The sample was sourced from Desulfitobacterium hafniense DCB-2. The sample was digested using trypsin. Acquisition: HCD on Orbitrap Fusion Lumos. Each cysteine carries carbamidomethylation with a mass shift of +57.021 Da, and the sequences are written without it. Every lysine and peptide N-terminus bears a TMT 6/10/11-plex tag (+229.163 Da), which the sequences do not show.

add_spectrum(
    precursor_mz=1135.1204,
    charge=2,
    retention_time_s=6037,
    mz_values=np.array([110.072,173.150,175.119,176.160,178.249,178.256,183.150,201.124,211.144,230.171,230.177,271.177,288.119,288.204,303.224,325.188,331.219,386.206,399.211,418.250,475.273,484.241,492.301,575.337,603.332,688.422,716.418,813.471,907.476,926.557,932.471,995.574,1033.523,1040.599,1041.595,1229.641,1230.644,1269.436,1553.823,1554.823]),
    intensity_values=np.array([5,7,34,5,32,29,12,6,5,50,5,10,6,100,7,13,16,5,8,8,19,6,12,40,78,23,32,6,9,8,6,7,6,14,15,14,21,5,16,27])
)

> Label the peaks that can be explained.
- 175.119: y1
- 183.150: LP-CO internal
- 201.124: VT internal
- 211.144: LP internal
- 230.171: whole tag
- 271.177: y2-NH3
- 288.119: TGE internal
- 288.204: y2
- 303.224: a1
- 325.188: PLN internal
- 331.219: b1
- 386.206: y3-NH3
- 418.250: b2
- 475.273: b3
- 484.241: PVTGE internal
- 575.337: a4
- 603.332: b4
- 688.422: a5
- 716.418: b5
- 813.471: b6
- 926.557: b7
- 932.471: y8
- 1033.523: y9
- 1040.599: b8
- 1041.595: b8 iso1
- 1229.641: y11
- 1230.644: y11 iso1
- 1553.823: y14
- 1554.823: y14 iso1

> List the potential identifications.
TSGQLPLNPVTGELETDIR (prob. 99%)

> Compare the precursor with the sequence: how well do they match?
That is an error of +4.3 ppm, since the calculated m/z is 1135.1155.

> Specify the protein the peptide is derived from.
Endoribonuclease L-PSP (Dhaf_1323, B8G261), residues 30 to 48.

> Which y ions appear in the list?
y1, y2, y8, y9, y11 and y14.

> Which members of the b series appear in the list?
b1, b2, b3, b4, b5, b6, b7 and b8.